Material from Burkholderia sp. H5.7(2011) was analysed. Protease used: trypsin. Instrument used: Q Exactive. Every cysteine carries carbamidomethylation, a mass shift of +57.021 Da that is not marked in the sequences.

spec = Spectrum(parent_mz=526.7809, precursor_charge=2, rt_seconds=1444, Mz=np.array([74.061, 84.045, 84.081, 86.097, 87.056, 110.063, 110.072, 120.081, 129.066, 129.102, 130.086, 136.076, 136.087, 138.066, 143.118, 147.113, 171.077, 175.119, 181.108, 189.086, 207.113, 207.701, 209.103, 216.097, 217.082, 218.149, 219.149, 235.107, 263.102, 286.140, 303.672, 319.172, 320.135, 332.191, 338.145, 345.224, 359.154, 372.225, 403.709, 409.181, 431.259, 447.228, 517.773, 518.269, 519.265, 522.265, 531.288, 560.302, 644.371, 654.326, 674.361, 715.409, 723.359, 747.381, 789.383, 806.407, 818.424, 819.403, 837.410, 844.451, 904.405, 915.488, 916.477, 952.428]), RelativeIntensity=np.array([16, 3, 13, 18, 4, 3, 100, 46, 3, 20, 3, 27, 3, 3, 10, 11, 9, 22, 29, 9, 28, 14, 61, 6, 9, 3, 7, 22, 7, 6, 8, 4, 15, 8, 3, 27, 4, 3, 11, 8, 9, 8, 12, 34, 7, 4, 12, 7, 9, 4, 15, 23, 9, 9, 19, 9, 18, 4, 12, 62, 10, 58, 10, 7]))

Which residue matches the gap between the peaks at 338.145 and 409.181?
The gap amounts to 71.036; the matching residue is alanine (A) at residue mass 71.037.

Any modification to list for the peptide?
No modifications to list.

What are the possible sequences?
HAEAIADAVR (confident, 99%)

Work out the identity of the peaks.
84.05 [immonium E-H2O], 86.10 [immonium L/I], 110.07 [immonium H], 175.12 [y1], 181.11 [a2], 209.10 [b2], 286.14 [int. DAV], 320.14 [b3-H2O], 338.15 [b3], 345.22 [y3], 409.18 [b4], 517.77 [precursor-H2O(2+)], 522.27 [b5], 531.29 [y5], 644.37 [y6], 715.41 [y7], 844.45 [y8], 915.49 [y9]
Probable co-eluting peptide: FDDGVAQGSR (2+), giving 263.10 [b2], 319.17 [y3], 447.23 [y4], 518.27 [y5], 674.36 [y7], 789.38 [y8], 904.41 [y9]